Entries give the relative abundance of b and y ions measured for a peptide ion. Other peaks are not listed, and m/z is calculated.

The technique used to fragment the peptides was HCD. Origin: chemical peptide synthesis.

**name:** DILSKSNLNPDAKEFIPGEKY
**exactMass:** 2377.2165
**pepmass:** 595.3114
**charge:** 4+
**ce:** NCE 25
|mass|Relative intensity|annotation|
|-----|-----|-----|
|182.081|7|y1|
|229.118|25|b2|
|297.150|23|y5²⁺|
|310.176|3|y2|
|342.202|4|b3|
|379.706|1|b7²⁺|
|429.234|1|b4|
|436.248|1|b8²⁺|
|439.219|1|y3|
|465.238|4|y12³⁺|
|491.748|1|y8²⁺|
|493.269|1|b9²⁺|
|496.240|2|y4|
|558.290|1|b15³⁺|
|591.314|13|y10²⁺|
|593.293|35|y5|
|648.827|1|y11²⁺|
|650.670|5|y17³⁺|
|679.681|23|y18³⁺|
|690.357|1|b19³⁺|
|697.354|30|y12²⁺|
|698.875|1|b13²⁺|
|706.377|2|y6|
|717.376|100|y19³⁺|
|754.375|6|y13²⁺|
|758.404|5|b7|
|763.396|2|b14²⁺|
|810.917|1|y14²⁺|
|836.931|8|b15²⁺|
|853.445|1|y7|
|871.488|4|b8|
|893.473|2|b16²⁺|
|911.455|3|y16²⁺|
|982.488|1|y8|
|985.531|2|b9|

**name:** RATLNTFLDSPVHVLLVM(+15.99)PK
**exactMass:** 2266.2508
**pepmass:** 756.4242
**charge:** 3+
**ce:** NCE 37
|mass|Relative intensity|annotation|
|-----|-----|-----|
|147.113|22|y1|
|244.166|100|y2|
|278.664|1|b5²⁺|
|329.188|13|b6²⁺|
|329.193|13|b3|
|391.201|22|y3|
|402.722|6|b7²⁺|
|442.277|9|b4|
|459.264|8|b8²⁺|
|476.786|16|y8²⁺|
|490.269|9|y4|
|516.777|3|b9²⁺|
|556.320|25|b5|
|560.293|6|b10²⁺|
|574.847|2|y10²⁺|
|603.353|11|y5|
|608.820|4|b11²⁺|
|618.363|2|y11²⁺|
|657.368|53|b6|
|716.438|28|y6|
|726.883|77|b13²⁺|
|732.418|2|y13²⁺|
|776.418|60|b14²⁺|
|804.436|46|b7|
|815.506|17|y7|
|832.960|33|b15²⁺|
|889.502|20|b16²⁺|
|917.520|16|b8|
|952.565|10|y8|
|1032.547|97|b9|
|1119.579|35|b10|
|1148.686|2|y10|
|1216.632|2|b11|
|1315.700|59|b12|

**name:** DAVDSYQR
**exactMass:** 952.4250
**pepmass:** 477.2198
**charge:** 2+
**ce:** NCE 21
|mass|Relative intensity|annotation|
|-----|-----|-----|
|175.119|9|y1|
|187.071|60|b2|
|286.140|27|b3|
|384.188|30|y6²⁺|
|401.167|7|b4|
|466.241|10|y3|
|553.273|30|y4|
|668.300|100|y5|
|767.368|41|y6|